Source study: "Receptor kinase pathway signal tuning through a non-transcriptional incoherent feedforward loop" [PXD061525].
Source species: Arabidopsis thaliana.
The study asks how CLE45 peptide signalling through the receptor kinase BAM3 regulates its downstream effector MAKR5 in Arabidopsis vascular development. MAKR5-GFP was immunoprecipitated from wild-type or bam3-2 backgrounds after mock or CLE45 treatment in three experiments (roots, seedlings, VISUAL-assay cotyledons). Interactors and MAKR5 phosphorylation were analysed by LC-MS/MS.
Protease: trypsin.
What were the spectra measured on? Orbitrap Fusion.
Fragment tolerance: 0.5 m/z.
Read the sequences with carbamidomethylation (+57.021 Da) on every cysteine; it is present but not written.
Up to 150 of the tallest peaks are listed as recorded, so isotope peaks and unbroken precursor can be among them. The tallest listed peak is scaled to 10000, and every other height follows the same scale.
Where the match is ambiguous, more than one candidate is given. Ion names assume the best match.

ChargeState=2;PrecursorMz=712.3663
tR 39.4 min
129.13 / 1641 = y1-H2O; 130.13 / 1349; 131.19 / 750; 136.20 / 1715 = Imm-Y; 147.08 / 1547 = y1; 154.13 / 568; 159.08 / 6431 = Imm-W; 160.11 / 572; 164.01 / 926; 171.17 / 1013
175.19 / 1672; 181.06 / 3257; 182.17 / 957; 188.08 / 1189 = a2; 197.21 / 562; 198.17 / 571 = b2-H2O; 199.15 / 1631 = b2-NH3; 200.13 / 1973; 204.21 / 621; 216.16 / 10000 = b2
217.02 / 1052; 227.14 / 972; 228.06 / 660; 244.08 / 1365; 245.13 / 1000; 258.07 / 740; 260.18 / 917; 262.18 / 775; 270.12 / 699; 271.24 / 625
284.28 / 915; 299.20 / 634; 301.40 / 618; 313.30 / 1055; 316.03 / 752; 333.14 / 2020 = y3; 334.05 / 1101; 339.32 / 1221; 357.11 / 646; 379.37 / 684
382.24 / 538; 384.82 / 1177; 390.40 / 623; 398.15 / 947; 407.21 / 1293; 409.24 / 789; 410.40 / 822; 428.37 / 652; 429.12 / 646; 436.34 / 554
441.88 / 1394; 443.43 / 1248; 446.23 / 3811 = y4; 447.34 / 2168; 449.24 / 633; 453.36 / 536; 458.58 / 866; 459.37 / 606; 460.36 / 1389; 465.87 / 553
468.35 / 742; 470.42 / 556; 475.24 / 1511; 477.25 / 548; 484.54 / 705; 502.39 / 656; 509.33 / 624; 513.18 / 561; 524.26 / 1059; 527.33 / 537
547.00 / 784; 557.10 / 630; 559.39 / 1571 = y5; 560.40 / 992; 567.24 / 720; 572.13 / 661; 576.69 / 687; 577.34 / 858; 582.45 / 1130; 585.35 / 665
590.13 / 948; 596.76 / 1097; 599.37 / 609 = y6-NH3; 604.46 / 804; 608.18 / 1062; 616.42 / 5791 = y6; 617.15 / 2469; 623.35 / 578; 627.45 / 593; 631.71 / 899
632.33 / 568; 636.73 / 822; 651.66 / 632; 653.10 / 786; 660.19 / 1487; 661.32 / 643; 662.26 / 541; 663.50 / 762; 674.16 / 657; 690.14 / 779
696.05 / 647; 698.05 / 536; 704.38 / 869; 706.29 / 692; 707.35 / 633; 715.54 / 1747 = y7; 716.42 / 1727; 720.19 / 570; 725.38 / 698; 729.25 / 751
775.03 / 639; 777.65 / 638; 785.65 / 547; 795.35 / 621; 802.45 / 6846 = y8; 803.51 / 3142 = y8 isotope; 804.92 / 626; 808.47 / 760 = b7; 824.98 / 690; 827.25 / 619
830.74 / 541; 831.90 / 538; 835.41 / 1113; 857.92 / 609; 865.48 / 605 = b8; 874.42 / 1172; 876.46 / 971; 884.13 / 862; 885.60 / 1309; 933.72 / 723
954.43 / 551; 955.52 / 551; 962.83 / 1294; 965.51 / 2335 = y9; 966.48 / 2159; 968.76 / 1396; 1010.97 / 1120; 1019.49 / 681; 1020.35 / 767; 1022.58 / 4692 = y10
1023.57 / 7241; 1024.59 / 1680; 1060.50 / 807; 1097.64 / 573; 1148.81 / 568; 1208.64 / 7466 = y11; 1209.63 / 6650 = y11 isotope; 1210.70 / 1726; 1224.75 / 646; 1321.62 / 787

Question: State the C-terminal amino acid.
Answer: Residue: lysine (K).

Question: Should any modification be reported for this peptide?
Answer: Negative.

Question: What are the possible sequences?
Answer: SQWGYSVGLLGEK - 99%

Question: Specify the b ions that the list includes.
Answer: b2, b7 and b8.